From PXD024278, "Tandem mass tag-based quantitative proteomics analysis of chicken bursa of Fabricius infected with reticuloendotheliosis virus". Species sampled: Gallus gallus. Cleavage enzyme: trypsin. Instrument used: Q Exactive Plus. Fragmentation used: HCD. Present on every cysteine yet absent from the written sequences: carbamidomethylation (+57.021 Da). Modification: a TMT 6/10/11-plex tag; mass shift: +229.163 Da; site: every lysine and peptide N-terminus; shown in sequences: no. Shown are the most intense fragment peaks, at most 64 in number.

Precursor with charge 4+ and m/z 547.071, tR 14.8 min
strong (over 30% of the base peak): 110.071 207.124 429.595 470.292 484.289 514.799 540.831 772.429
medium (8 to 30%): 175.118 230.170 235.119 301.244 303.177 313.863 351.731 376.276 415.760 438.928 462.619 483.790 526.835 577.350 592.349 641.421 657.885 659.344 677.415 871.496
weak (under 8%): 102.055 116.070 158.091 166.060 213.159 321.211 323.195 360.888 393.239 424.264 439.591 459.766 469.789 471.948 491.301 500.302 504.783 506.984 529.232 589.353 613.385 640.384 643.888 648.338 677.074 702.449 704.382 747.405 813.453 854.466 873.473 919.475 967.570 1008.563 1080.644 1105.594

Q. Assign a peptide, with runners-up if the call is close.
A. KDQHLPHVIINEQR (99%)

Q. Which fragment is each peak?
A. 175.118 (y1); 303.177 (y2); 659.344 (y5); 772.429 (y6); 871.496 (y7); 1008.563 (y8); 504.783 (y8^2); 1105.594 (y9); 702.449 (b2); 351.731 (b2^2); 415.760 (b3^2); 967.570 (b4); 484.289 (b4^2); 323.195 (b4^3); 1080.644 (b5); 540.831 (b5^2); 360.888 (b5^3); 589.353 (b6^2); 393.239 (b6^3); 657.885 (b7^2); 438.928 (b7^3); 471.948 (b8^3); 158.091 (y1-NH3); 529.232 (y4-NH3); 854.466 (y7-NH3); 207.124 (int PH-CO); 213.159 (int VI); 235.119 (int PH); 102.055 (E immonium); 110.071 (H immonium); 230.170 (cleaved tag)

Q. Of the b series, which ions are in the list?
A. b2, b3, b4, b5, b6, b7 and b8.

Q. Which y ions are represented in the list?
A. y1, y2, y5, y6, y7, y8 and y9.

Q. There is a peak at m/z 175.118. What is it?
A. Assignment for m/z 175.118: y1, i.e. the last residue (R), charge 1+.

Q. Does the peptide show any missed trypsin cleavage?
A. Yes, 1; the enzyme did not cut after K1.